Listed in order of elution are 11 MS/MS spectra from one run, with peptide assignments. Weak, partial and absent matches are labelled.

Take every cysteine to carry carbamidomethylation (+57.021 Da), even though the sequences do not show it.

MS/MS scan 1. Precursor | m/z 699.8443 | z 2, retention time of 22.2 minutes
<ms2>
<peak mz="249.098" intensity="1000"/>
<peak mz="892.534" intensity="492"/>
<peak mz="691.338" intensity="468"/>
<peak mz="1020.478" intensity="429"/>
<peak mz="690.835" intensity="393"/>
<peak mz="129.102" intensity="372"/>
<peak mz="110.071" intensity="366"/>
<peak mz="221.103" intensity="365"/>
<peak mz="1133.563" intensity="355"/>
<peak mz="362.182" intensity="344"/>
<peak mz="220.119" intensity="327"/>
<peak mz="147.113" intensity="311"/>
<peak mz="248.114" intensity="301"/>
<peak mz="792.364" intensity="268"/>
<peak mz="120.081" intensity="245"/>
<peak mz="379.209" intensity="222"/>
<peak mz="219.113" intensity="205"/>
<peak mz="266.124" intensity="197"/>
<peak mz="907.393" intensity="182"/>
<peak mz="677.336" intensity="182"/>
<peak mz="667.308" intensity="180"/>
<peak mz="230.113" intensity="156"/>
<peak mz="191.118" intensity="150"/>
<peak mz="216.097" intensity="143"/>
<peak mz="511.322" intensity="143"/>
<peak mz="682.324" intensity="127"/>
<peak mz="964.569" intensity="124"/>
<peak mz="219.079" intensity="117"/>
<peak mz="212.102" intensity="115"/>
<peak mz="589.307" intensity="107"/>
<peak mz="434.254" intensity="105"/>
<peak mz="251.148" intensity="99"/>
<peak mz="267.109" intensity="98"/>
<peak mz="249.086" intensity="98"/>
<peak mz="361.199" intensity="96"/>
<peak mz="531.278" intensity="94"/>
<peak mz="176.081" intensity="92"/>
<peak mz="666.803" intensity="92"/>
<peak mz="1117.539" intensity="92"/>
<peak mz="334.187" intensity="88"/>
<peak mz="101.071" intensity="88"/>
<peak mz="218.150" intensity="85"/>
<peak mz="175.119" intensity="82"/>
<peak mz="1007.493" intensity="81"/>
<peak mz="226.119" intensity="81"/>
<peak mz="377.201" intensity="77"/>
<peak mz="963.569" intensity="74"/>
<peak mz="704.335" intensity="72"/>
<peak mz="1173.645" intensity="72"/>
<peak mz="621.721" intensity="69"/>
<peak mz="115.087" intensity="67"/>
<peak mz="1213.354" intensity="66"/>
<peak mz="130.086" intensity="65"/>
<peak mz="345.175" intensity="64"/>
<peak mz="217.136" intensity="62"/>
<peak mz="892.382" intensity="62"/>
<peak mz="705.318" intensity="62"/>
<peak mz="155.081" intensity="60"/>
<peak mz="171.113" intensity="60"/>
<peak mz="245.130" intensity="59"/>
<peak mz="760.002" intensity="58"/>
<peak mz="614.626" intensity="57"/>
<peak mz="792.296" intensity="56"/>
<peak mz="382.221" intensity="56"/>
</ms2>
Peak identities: 249.098 [b2-NH3], 691.338 [p-H2O^2 iso1], 1020.478 [y8], 690.835 [p-H2O^2], 129.102 [y1-H2O], 110.071 [immonium H], 1133.563 [y9], 362.182 [b3-NH3], 147.113 [y1], 248.114 [b2-H2O], 792.364 [y6], 379.209 [b3], 266.124 [b2], 907.393 [y7], 677.336 [y5], 589.307 [b5-H2O], 434.254 [y3], 251.148 [HL internal], 361.199 [b3-H2O], 101.071 [a1], 704.335 [b6-H2O], 130.086 [y1-NH3], 705.318 [b6-NH3]
Proposed peptides:
* QHLLDDNERMK - 0.99
Monoisotopic mass: 1397.6721 Da | Bonds covered: 7 of 10 | Species: Sparus aurata

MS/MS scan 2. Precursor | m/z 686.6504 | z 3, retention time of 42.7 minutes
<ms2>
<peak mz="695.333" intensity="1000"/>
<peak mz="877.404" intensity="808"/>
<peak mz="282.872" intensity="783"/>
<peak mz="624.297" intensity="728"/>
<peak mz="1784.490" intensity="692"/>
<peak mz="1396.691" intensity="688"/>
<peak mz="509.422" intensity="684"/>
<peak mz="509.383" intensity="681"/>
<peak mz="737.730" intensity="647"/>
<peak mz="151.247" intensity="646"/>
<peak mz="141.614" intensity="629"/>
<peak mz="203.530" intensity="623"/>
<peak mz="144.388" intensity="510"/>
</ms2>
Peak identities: 695.333 [y7], 877.404 [b7], 624.297 [y6]
Proposed peptides:
* RIYGEEETQEGAAGSEFGK - 0.60

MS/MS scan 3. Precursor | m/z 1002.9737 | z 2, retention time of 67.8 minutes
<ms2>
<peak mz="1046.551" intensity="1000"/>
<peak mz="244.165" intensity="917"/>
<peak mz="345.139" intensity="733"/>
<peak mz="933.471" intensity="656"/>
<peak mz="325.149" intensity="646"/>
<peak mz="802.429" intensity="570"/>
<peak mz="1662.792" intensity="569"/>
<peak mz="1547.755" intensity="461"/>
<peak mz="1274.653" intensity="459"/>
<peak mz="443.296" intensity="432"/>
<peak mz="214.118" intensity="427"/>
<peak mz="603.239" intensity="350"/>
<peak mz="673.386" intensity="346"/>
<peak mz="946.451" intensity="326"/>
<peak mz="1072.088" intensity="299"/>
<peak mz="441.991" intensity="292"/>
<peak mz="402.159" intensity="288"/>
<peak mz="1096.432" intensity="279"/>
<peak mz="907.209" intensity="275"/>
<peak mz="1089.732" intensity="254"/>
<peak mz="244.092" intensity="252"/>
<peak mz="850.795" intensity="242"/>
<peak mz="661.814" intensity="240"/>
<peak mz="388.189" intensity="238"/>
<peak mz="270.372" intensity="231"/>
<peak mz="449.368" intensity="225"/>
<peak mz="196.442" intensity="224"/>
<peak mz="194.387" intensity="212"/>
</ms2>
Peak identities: 1046.551 [y9], 244.165 [y2], 345.139 [TQD internal], 933.471 [y8], 325.149 [b3-H2O], 802.429 [y7], 1662.792 [y15], 1547.755 [y14], 1274.653 [y11], 443.296 [y4], 673.386 [y6], 946.451 [y17^2], 402.159 [TQDG internal], 244.092 [QD internal]
Proposed peptides:
* (ac)-ATQDGSEEVIMETEAKPK - 0.99
Monoisotopic mass: 2003.9358 Da | Bonds covered: 10 of 17 | Species: Sparus aurata

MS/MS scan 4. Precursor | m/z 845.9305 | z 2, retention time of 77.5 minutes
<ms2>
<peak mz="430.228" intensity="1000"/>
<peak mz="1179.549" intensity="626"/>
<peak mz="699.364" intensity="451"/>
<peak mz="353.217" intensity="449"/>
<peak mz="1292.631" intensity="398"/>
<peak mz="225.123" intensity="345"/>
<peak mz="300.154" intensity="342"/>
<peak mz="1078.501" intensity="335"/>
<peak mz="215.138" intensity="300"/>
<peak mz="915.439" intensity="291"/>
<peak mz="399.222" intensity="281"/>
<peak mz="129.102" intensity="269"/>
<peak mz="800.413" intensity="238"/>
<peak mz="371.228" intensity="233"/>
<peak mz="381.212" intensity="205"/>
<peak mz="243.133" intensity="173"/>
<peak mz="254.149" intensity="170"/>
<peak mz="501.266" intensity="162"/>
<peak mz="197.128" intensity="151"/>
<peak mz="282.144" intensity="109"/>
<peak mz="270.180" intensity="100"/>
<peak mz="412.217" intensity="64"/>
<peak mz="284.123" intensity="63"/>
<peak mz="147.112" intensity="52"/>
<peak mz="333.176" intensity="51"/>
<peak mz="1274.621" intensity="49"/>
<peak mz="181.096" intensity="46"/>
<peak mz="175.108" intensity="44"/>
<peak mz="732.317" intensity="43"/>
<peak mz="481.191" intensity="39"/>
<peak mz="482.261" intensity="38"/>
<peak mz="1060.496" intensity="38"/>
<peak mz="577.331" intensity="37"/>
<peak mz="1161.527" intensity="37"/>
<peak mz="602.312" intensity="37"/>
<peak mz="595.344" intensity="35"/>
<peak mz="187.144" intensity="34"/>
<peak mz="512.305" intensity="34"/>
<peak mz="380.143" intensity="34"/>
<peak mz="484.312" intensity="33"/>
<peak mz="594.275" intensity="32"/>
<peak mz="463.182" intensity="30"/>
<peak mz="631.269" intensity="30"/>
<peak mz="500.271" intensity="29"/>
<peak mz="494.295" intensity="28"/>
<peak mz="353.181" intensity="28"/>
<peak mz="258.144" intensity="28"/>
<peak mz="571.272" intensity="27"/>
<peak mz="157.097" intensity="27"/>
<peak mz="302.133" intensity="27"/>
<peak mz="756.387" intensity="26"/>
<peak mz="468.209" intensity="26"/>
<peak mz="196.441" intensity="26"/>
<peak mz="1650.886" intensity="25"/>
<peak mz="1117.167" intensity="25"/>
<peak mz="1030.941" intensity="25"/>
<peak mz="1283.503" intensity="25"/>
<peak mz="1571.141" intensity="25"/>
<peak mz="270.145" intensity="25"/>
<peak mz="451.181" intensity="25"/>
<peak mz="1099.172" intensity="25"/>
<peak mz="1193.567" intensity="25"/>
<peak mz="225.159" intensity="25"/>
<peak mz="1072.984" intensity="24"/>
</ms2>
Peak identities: 430.228 [y4], 1179.549 [y11], 699.364 [y7], 1292.631 [y12], 225.123 [b2-H2O], 300.154 [b3], 1078.501 [y10], 215.138 [a2], 915.439 [y9], 399.222 [b4], 129.102 [y1-H2O], 800.413 [y8], 371.228 [a4], 381.212 [b4-H2O], 243.133 [b2], 501.266 [y5], 282.144 [b3-H2O], 270.180 [LGV internal], 412.217 [y4-H2O], 284.123 [PGE internal], 147.112 [y1], 333.176 [y3], 1274.621 [y12-H2O], 481.191 [TYDT internal], 1060.496 [y10-H2O], 602.312 [y6], 595.344 [b6-H2O], 512.305 [b5], 380.143 [TYD internal], 484.312 [a5], 494.295 [b5-H2O], 258.144 [y2-H2O], 157.097 [GV internal], 270.145 [PTA internal]
Proposed peptides:
* ELGVITYDTPTAPGEK - 0.99
Monoisotopic mass: 1689.8461 Da | Bonds covered: 13 of 15 | Species: Sparus aurata

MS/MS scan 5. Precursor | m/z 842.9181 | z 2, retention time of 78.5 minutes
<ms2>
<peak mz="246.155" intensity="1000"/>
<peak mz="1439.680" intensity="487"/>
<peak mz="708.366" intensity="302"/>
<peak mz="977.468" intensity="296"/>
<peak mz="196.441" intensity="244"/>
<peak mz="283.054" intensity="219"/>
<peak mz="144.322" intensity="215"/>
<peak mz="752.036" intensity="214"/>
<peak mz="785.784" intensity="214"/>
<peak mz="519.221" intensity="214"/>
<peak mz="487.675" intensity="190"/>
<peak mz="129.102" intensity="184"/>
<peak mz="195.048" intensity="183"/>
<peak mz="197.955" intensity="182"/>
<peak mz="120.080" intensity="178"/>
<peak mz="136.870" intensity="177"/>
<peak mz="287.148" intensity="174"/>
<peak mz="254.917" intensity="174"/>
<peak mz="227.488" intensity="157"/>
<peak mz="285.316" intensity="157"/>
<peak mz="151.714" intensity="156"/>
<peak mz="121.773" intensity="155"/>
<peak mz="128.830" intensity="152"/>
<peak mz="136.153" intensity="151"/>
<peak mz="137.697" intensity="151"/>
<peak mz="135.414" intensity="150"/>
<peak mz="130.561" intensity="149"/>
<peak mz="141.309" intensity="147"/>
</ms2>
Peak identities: 246.155 [y2], 1439.680 [b13], 708.366 [y6], 977.468 [b9], 129.102 [a2], 120.080 [immonium F]
Proposed peptides:
* GVFREATTDFTVDAR - 0.60

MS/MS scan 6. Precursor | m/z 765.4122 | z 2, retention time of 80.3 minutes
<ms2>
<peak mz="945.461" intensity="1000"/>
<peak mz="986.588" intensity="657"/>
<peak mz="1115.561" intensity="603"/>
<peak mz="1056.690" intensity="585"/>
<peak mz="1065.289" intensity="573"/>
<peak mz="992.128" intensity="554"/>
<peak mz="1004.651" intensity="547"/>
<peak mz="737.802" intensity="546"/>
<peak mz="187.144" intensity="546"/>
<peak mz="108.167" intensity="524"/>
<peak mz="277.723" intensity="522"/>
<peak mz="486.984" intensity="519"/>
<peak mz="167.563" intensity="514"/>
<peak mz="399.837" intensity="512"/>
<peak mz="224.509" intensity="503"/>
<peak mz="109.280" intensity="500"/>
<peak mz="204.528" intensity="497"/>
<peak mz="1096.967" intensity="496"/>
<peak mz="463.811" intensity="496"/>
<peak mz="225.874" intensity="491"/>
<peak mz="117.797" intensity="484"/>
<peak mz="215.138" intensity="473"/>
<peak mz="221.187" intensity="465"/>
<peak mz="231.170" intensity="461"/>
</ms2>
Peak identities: 945.461 [y9], 1115.561 [y11], 187.144 [a2], 215.138 [b2]
Proposed peptides:
* TLTVGLNDVGDQGLK - 0.60

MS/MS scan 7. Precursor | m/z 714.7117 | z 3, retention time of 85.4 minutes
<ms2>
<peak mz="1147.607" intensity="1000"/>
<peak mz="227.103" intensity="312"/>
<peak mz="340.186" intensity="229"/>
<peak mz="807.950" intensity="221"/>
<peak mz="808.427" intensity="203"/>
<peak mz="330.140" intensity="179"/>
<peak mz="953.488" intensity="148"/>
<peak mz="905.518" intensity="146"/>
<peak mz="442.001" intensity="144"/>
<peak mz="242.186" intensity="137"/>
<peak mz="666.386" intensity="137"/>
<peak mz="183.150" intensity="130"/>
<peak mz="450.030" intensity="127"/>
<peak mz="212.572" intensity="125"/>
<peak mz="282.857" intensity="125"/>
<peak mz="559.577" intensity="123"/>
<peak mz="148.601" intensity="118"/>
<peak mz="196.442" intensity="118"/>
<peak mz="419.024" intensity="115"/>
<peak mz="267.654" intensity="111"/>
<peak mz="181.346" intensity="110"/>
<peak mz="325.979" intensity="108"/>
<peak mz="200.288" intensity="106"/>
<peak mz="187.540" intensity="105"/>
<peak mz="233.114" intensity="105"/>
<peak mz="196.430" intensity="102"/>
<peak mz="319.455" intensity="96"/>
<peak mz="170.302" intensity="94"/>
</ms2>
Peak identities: 1147.607 [y10], 340.186 [PEL internal], 807.950 [y14^2], 808.427 [y7], 330.140 [b3], 666.386 [PTPELK internal]
Proposed peptides:
* NSQPTPELKPIESSFLAQR - 0.60

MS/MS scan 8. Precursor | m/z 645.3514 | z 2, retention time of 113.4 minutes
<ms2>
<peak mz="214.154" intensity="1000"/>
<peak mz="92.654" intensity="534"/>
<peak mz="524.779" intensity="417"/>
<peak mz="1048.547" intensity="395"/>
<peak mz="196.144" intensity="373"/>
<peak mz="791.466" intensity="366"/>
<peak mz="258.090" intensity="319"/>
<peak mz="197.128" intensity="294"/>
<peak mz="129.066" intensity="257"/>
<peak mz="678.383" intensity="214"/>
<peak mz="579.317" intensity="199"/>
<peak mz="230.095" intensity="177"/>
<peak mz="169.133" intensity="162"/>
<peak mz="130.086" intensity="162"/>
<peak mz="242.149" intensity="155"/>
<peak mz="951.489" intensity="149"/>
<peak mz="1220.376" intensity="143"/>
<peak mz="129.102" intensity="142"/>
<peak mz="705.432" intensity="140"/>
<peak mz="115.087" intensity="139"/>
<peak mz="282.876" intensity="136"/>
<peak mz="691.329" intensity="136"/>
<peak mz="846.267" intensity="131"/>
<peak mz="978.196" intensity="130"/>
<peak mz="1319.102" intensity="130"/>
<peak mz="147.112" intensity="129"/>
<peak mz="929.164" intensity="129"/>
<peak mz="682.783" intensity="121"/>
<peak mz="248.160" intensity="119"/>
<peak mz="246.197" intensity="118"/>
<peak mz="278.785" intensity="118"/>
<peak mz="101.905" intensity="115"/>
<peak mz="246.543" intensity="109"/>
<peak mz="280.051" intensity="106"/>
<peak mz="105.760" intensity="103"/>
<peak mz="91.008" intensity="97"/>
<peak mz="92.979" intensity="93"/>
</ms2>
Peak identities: 214.154 [a2], 524.779 [y9^2], 1048.547 [y9], 791.466 [y7], 258.090 [PC internal], 678.383 [y6], 579.317 [y5], 230.095 [PC-CO internal], 130.086 [y1-NH3], 242.149 [b2], 951.489 [y8], 129.102 [y1-H2O], 147.112 [y1], 248.160 [y2]
Proposed peptides:
* QIPCIVSMLTK - 0.99
Monoisotopic mass: 1288.6883 Da | Bonds covered: 7 of 10 | Species: Sparus aurata

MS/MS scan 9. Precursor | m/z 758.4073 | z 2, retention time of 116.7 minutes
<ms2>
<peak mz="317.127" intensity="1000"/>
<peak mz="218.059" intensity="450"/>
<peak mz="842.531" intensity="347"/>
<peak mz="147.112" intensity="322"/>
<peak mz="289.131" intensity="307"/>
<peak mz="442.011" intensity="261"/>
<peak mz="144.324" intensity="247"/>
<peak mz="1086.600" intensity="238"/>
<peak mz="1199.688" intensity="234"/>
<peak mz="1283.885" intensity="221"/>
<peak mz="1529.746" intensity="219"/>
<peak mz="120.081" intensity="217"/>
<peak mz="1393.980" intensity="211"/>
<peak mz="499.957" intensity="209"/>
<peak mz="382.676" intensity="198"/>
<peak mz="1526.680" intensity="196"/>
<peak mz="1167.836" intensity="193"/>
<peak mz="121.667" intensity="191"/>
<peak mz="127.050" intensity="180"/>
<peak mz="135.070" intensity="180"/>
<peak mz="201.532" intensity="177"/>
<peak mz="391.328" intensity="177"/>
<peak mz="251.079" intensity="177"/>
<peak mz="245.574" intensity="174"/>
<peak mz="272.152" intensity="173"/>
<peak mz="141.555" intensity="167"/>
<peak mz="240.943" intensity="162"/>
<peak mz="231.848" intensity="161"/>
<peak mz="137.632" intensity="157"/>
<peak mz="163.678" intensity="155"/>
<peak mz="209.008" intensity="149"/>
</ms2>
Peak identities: 317.127 [b3], 218.059 [b2], 842.531 [y8], 147.112 [y1], 289.131 [a3], 1086.600 [y10], 1199.688 [y11]
Proposed peptides:
* CGVLDEPSIATILK - 0.90
Monoisotopic mass: 1514.8014 Da | Bonds covered: 5 of 13 | Species: Sparus aurata

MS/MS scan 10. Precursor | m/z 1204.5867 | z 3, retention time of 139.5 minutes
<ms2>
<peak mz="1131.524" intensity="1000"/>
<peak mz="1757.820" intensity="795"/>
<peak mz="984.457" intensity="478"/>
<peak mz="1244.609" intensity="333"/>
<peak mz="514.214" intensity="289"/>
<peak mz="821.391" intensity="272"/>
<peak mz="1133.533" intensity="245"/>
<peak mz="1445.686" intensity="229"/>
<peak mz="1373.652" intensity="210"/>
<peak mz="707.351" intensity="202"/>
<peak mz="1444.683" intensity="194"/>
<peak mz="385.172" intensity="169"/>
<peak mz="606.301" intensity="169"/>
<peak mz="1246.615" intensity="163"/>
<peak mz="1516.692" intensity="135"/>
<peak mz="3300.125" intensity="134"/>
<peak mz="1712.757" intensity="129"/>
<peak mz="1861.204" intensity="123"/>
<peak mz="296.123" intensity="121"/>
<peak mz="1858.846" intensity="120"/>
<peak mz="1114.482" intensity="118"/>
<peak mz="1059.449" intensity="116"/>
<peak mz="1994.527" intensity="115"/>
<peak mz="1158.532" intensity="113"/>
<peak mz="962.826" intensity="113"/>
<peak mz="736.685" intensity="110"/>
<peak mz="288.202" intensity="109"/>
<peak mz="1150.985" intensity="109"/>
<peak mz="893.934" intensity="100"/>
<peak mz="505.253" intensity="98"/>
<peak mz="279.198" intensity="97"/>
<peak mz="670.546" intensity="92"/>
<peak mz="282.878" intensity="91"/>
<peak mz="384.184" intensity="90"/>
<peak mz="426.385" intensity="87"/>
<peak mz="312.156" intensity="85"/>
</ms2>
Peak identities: 1131.524 [y9], 1757.820 [y15], 984.457 [y8], 1244.609 [y10], 514.214 [PSEAE internal], 821.391 [y7], 1445.686 [y12 iso1], 1373.652 [y11], 707.351 [y6], 1444.683 [y12], 385.172 [PSEA internal], 606.301 [y5], 1858.846 [y16], 288.202 [y2], 505.253 [y4]
Proposed peptides:
* ILIPLSGSSGETNEVQQTPSEAEIFYNTTGCLR - 0.90
Monoisotopic mass: 3610.7461 Da | Bonds covered: 12 of 32 | Species: Sparus aurata

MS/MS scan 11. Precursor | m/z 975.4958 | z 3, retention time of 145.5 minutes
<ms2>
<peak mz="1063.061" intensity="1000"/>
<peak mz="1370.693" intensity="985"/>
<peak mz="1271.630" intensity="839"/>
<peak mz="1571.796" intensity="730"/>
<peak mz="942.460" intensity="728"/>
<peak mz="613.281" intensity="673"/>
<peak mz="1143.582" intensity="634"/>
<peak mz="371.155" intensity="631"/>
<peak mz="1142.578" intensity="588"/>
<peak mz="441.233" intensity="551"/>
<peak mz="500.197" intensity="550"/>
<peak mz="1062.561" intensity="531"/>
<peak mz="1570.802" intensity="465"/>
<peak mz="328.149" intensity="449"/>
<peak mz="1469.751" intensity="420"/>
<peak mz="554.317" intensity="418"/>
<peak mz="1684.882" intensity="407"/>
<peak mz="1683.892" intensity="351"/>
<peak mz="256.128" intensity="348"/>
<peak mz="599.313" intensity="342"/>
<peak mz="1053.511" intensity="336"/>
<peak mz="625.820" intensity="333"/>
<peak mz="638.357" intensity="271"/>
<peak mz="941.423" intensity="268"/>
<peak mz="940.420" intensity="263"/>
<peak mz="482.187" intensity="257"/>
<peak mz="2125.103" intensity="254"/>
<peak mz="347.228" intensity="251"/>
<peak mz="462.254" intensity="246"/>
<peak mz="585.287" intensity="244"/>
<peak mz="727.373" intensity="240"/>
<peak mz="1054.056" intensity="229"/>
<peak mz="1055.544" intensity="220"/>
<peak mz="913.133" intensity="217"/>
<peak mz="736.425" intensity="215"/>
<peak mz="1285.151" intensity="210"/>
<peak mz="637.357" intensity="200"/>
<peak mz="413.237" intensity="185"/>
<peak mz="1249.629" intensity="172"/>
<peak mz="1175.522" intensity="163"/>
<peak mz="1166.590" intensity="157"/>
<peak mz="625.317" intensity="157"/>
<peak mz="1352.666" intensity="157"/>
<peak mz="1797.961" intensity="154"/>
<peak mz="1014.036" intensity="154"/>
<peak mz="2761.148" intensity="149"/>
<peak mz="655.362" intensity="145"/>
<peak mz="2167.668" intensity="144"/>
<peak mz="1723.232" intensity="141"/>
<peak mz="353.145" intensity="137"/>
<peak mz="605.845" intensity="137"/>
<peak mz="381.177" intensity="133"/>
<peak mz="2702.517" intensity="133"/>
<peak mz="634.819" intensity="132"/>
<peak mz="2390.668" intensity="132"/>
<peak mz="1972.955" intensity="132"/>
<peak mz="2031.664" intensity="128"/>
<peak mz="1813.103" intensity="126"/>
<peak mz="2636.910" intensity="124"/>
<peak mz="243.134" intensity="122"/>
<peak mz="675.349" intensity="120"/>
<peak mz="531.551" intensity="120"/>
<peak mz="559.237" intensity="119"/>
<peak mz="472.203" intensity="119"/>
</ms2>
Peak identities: 1063.061 [y18^2], 1143.582 [b20^2], 2125.103 [y18], 347.228 [y3], 727.373 [y13^2], 1054.056 [y18-H2O^2], 1285.151 [y22^2], 243.134 [b2]
Proposed peptides:
* ELILDSEDTWIRLEGLAETTEYTVK - 0.90
Monoisotopic mass: 2923.4702 Da | Bonds covered: 6 of 24 | Species: Sparus aurata

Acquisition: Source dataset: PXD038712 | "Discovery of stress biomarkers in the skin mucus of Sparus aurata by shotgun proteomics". The origin of the sample is Sparus aurata. The sample: material: skin mucus; treatment: hypoxia. Protein cleavage by trypsin. Instrument: Q Exactive.